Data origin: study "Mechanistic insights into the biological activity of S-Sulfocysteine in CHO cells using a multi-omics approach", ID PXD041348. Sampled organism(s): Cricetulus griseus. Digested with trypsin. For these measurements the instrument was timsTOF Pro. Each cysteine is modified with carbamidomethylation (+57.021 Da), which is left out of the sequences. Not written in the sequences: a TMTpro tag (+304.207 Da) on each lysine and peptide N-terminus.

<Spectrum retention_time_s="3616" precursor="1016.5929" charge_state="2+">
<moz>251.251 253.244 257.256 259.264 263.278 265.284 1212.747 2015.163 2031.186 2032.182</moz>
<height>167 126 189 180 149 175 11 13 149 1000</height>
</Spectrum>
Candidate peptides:
1. VTAEDKGTGNK (uncertain, 60%)
2. another sequence or form (uncertain, 40%)
Peak annotations:
m/z 1212.747: y6
m/z 2032.182: precursor